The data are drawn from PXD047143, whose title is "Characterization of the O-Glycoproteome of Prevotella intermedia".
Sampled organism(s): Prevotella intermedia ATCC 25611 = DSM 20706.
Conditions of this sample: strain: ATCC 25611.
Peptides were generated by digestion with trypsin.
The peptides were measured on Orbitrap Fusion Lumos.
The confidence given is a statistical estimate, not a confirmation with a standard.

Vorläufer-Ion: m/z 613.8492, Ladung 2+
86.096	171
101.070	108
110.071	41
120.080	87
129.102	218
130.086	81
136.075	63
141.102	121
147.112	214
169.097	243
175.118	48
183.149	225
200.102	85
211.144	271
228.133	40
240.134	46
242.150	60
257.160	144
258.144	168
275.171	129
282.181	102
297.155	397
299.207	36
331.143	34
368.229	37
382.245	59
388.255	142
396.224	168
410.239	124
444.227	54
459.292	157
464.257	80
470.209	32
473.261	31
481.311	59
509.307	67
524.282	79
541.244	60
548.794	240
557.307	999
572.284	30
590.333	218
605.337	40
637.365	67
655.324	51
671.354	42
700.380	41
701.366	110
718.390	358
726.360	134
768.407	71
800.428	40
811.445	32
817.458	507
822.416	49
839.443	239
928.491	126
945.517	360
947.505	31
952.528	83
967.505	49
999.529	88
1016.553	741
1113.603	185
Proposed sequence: LPAQVQMALQK [99%]
Chemical formula: C54H95N15O15S | Order not shown by the fragments: none
Peak annotations:
  86.096 immonium L/I
  101.070 immonium Q
  129.102 y1-H2O
  130.086 y1-NH3
  141.102 int PA-CO
  147.112 y1
  169.097 int PA
  183.149 a2
  200.102 int AQ
  211.144 b2
  228.133 int QV
  242.150 int LQ
  257.160 y2-H2O
  258.144 y2-NH3
  275.171 y2
  282.181 b3
  297.155 int PAQ
  331.143 int QMA
  382.245 a4
  388.255 y3
  396.224 int PAQV
  410.239 b4
  444.227 int QMAL
  459.292 y4
  473.261 y8++
  481.311 a5
  509.307 b5
  524.282 int PAQVQ
  548.794 y10-NH3++
  557.307 y10++
  590.333 y5
  605.337 precursor-NH3++
  637.365 b6
  655.324 int PAQVQM
  701.366 y6-NH3
  718.390 y6
  768.407 b7
  800.428 y7-NH3
  811.445 a8
  817.458 y7
  822.416 b8-NH3
  839.443 b8
  928.491 y8-NH3
  945.517 y8
  952.528 b9
  999.529 y9-NH3
  1016.553 y9
  1113.603 y10